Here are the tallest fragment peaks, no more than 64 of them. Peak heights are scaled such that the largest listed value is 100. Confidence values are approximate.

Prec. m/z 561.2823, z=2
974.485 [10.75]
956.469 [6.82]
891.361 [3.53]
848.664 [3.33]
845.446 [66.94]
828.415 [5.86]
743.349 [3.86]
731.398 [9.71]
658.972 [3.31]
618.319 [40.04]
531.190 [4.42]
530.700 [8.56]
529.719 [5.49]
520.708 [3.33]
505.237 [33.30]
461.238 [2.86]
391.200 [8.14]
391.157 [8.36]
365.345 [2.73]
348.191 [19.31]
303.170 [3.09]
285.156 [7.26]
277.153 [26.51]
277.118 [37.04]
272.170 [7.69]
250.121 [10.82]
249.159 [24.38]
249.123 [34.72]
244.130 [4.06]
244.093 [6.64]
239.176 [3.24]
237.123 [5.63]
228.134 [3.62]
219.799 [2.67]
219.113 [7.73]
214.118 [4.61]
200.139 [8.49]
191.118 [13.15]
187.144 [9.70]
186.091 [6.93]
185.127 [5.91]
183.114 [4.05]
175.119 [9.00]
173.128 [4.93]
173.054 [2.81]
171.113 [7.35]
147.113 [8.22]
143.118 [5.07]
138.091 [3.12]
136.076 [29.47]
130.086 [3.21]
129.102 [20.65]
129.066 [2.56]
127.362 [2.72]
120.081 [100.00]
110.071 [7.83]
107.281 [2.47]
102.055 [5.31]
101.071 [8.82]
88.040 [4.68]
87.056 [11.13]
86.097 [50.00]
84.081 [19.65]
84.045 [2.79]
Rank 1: FENLINSER, almost certain
Modifications: none; Calculated mass: 1120.5513 Da; Precursor error: -1.1 ppm; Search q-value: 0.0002; Measured neutral mass: 1120.550 Da
What each peak is:
* 84.05 = immonium E-H2O
* 86.10 = immonium L/I
* 87.06 = immonium N
* 102.06 = immonium E
* 120.08 = immonium F
* 175.12 = y1
* 200.14 = internal NL-CO
* 228.13 = internal NL
* 244.09 = internal EN
* 249.12 = a2
* 277.12 = b2
* 391.16 = b3
* 391.20 = y3
* 505.24 = y4
* 618.32 = y5
* 731.40 = y6
* 828.42 = y7-NH3
* 845.45 = y7
* 956.47 = y8-H2O
* 974.49 = y8

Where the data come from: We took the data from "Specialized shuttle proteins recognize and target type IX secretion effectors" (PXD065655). The sample is from Flavobacterium johnsoniae. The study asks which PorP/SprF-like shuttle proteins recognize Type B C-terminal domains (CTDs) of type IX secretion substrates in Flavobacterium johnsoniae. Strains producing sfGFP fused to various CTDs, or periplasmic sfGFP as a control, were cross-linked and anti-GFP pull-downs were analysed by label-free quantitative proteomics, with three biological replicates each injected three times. Sample details: strain: CJ1827 (streptomycin-resistant derivative of ATCC 17061); material: cell lysate; medium: Casitone Yeast Extract (CYE); extract: anti-GFP co-immunoprecipitation after DSSO cross-linking. Digestion was done with trypsin. Note that the instrument was Q Exactive Plus. Multiply charged fragments may be listed at their singly charged m/z, since the data were charge-deconvoluted.